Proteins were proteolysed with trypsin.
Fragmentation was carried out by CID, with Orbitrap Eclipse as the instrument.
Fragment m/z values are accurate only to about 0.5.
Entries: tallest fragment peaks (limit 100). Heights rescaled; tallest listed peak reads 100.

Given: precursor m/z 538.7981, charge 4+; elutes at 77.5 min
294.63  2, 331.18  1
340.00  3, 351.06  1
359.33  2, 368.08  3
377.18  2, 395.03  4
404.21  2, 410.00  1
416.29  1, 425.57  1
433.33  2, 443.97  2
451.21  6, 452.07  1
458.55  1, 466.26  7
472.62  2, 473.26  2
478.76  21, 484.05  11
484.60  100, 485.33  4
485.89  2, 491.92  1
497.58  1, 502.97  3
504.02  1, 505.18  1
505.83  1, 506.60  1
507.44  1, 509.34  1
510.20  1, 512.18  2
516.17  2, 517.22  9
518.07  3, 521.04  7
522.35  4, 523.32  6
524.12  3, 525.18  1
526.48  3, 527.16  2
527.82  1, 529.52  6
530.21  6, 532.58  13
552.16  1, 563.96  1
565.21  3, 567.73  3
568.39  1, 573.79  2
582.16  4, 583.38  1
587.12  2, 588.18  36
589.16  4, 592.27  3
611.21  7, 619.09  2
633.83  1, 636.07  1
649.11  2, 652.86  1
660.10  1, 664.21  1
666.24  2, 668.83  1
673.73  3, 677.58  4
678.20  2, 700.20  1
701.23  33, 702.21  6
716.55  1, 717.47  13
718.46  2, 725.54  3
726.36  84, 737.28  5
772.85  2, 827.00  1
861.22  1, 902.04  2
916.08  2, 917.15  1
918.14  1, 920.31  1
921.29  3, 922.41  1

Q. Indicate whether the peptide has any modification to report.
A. Yes (a TMTpro tag on the N-terminus and a TMTpro tag on K14).

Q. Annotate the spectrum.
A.
ion	m/z
y1 +K(tmtpro)	451.21
y2 +N	565.21
y7++	592.27
y10++ +PGN	726.36
y10+++	484.60
b2 +(tmtpro)-VL	517.22
b3 +A	588.18
b4 +I	701.23
b9++	611.21
b11++ +DH	737.28
y10-H2O++	717.47
y10-H2O+++ or y10-NH3+++	478.76
y1 13C	452.07
b2 13C	518.07
b3 13C	589.16
b4 13C	702.21

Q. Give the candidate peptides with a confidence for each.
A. (tmtpro)-VLAIPGNHDDHNNK(tmtpro) (0.99)

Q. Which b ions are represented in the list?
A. b2, b3, b4, b9 and b11.

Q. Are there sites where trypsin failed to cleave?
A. There are none.

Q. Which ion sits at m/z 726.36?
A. What appears at m/z 726.36 is y10++, namely the last 10 residues (PGNHDDHNNK), charge 2+.

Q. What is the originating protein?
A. Gp21.3 (21.3, B6V2S2), residues 86 to 99.